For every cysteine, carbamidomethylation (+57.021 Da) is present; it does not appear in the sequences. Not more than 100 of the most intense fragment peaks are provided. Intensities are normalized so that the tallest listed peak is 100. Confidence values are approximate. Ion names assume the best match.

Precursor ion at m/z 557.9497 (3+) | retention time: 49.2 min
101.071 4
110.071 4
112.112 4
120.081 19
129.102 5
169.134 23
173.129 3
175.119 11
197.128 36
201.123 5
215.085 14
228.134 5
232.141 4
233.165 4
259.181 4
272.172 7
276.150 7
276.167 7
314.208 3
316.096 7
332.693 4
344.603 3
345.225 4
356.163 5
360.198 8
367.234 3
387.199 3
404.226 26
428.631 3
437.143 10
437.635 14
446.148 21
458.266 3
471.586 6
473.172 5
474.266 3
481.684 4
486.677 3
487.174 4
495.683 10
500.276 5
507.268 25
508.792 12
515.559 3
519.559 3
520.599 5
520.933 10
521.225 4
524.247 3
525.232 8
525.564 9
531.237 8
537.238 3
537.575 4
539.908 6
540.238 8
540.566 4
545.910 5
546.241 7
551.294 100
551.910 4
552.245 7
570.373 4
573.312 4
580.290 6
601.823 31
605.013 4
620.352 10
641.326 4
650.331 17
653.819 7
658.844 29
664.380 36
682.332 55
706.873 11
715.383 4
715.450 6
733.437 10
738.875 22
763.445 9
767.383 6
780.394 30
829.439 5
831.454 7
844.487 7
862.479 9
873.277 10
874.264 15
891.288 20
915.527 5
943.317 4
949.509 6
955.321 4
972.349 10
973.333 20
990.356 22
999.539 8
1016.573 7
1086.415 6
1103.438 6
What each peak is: none made
Top hit: no reliable match

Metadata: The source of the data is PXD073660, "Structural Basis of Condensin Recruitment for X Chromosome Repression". The biological material was derived from Caenorhabditis elegans. The study asks how the C. elegans dosage compensation condensin IDC is recruited to the X chromosomes and identifies SDC-3 as an adaptor binding the DPY-27 elbow. Purified recombinant condensin IDC subcomplexes and SDC-3 fragments were cross-linked with BS3 and analysed by cross-linking mass spectrometry to support cryo-EM structural modelling. Enzymatic digestion was performed using trypsin. Mass spectrometer used: Orbitrap Ascend.